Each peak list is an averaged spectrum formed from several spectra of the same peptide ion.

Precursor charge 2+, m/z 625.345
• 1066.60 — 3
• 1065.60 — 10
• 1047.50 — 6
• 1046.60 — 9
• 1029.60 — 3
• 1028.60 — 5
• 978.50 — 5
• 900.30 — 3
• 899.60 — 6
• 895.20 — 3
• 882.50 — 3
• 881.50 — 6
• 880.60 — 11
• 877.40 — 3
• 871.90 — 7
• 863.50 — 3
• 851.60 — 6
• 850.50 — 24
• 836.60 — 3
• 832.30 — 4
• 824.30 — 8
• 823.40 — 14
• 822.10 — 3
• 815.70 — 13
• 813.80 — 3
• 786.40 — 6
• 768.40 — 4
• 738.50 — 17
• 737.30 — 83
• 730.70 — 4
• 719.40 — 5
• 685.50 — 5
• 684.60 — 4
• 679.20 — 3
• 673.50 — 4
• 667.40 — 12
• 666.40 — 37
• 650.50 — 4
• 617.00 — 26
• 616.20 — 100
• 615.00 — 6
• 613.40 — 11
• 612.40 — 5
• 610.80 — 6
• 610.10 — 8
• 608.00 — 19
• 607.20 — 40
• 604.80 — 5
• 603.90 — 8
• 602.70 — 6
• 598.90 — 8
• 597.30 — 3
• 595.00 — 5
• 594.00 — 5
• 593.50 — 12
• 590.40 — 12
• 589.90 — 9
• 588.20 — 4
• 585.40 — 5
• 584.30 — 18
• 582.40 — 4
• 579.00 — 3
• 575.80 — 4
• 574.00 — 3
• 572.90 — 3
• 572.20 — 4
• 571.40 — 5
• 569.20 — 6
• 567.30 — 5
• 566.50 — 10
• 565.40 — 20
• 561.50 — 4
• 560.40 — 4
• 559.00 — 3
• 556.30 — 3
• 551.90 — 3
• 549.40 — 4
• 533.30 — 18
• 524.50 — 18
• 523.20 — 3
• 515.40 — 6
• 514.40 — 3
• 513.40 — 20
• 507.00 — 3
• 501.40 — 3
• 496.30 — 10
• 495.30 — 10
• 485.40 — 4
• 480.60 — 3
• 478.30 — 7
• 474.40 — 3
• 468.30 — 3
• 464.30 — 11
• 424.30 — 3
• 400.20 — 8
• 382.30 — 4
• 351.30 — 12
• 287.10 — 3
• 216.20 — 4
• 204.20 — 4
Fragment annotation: 204.20 (y2) | 351.30 (y3) | 464.30 (y4) | 565.40 (y5) | 666.40 (y6) | 737.30 (y7) | 850.50 (y8) | 978.50 (y9) | 1065.60 (y10) | 533.30 (y10++) | 400.20 (b4) | 513.40 (b5) | 584.30 (b6) | 685.50 (b7) | 786.40 (b8) | 899.60 (b9) | 1046.60 (b10) | 719.40 (y7-H2O) | 524.50 (y10-H2O++) | 382.30 (b4-H2O) | 495.30 (b5-H2O) | 496.30 (b5-NH3) | 768.40 (b8-H2O) | 1028.60 (b10-H2O) | 485.40 (a5) | 616.20 (precursor-H2O++) | 514.40 (b5 M+1) | 566.50 (y5 M+1) | 585.40 (b6 M+1) | 851.60 (y8 M+1) | 1066.60 (y10 M+1)
What it could be: {"LASQIATTLM[+15.9949]GK": "99%"}
Calculated mass: 1248.6748 Da
Bonds covered: 9 of 11
Protein match: Large ribosomal subunit protein uL13m (mrpl23, O60118)
Taxon: Schizosaccharomyces pombe
Order not shown by the fragments: L1-A2, G11-K12

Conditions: Sample origin: Schizosaccharomyces pombe. Fragmentation used: CID. Fragments were measured at unit resolution, so match them within 0.5 m/z.